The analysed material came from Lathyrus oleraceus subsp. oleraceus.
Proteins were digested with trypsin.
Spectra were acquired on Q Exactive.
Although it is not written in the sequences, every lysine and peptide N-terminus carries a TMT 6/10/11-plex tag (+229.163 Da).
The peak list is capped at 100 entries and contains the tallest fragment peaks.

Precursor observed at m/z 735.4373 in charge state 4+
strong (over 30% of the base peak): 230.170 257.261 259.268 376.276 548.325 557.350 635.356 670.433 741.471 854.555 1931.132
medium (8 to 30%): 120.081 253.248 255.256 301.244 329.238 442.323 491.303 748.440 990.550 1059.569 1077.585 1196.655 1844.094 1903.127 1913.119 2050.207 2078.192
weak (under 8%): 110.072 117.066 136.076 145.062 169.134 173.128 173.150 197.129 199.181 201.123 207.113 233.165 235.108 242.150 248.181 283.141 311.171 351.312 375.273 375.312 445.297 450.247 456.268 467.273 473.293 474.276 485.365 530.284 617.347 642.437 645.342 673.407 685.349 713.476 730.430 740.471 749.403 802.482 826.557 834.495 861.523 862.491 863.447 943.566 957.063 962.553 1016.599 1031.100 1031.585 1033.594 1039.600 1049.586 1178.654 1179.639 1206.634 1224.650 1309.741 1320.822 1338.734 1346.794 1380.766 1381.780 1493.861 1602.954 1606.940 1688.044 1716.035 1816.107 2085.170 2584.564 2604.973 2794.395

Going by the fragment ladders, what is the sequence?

The neutral mass calculated from the precursor m/z 735.4373 and charge 4+ is 2937.720 Da.

The y series is read from the C-terminus and starts from water plus a proton (19.018):
y1 376.276: +357.258 = K(+229.16)
y2 491.303: +115.027 = possibly D
y3 548.325: +57.022 = G
y4 635.356: +87.031 = S
y5 748.440: +113.084 = L/I
y6 861.523: +113.083 = L/I
y 2085.170: +1223.647 = a gap, not read here
Remainder from the last y ion to MH+: 853.56 = a gap, not read here

b ions: N-terminus first, starting mass one proton (1.007):
b1 329.238: +328.231 = V with the terminal +229.16
b2 442.323: +113.085 = L/I
b3 557.350: +115.027 = D
b4 670.433: +113.083 = L/I
b5 741.471: +71.038 = A
b6 854.555: +113.084 = L/I
b 1320.822: +466.267 = a gap, not read here
b 1602.954: +282.132 = a gap, not read here
b 1716.035: +113.081 = L/I
b 1844.094: +128.059 = Q
b 1931.132: +87.038 = S
b 2078.192: +147.060 = F

Together the steps give VLDLAL[466.267 Da][282.132 Da]LQSFLLSG[115.027 Da]K, with each open stretch written as its mass. Read L as L or I.

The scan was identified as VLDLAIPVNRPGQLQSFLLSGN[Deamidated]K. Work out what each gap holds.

- PVNR: calculated 466.265, observed 466.267
- PGQ: calculated 282.133, observed 282.132
- N[Deamidated]: calculated 115.027, observed 115.027
Whole peptide: calculated 2937.706 Da, measured 2937.720.

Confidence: 0.99
Annotation: 741.471: b5, 557.350: b3, 635.356: y4, 376.276: y1, 548.325: y3, 670.433: b4, 854.555: b6, 230.170: intact tag, 1931.132: b16, 120.081: immonium F, 1913.119: b16-H2O, 491.303: y2, 2050.207: a17, 329.238: b1, 748.440: y5, 1903.127: a16, 1844.094: b15, 2078.192: b17, 442.323: b2, 301.244: a1, 1688.044: a14, 713.476: a5, 169.134: int PV-CO, 1716.035: b14, 1320.822: b10, 467.273: int PVNR, 1602.954: b13, 1816.107: a15, 617.347: y4-H2O, 642.437: a4, 730.430: y5-H2O, 283.141: int PGQ, 235.108: int SF, 474.276: y2-NH3, 826.557: a6, 2085.170: y17, 207.113: int SF-CO, 145.062: int SG, 861.523: y6, 311.171: int PVN, 201.123: int LS, 1039.600: b17 2+, 197.129: int PV, 242.150: int QL, 173.128: int LS-CO, 957.063: b16-H2O 2+, 473.293: y2-H2O, 117.066: int SG-CO